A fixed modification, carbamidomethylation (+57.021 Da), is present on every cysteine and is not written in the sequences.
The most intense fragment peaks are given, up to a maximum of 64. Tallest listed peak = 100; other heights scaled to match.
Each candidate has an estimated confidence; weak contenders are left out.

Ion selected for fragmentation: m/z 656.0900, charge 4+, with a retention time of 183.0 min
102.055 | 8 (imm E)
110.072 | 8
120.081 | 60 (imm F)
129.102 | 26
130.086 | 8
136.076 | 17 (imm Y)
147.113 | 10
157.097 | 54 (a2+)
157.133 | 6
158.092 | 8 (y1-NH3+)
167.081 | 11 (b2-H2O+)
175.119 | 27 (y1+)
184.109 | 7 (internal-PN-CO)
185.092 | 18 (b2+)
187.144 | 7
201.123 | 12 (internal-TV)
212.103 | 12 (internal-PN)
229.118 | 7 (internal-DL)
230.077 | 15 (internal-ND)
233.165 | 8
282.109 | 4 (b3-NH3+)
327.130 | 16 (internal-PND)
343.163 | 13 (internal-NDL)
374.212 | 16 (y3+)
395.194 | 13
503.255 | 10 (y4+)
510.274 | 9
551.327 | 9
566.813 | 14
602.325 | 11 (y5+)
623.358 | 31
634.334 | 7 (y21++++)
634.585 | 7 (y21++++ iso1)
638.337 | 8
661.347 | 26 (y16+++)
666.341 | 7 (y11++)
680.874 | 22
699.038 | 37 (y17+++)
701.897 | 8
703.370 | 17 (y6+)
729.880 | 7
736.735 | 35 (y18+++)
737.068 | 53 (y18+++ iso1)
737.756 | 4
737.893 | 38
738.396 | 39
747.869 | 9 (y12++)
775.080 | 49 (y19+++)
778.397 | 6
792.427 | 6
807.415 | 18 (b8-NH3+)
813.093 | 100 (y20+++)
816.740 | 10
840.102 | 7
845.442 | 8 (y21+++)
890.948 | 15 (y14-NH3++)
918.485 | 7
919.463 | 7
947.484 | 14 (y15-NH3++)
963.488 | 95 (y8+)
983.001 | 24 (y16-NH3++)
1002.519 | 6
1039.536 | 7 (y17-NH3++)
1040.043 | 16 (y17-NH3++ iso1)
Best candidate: SPNDLLALFRYPRDPYTVEQAR (confident)
Modified residues: none
Molecular formula: C118H181N33O35
Monoisotopic mass: 2620.3398 Da
Mass error: -3.4 ppm
Bond coverage: 14 of 21
Organism: Homo sapiens

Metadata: The analysed material came from Homo sapiens. Conditions of this sample: material: primary fibroblasts; treatment: untreated control; extract: nuclear protein fraction; method: LC-MS/MS Q Exactive, data-dependent, label-free. For digestion, trypsin was used. Fragmentation type: HCD.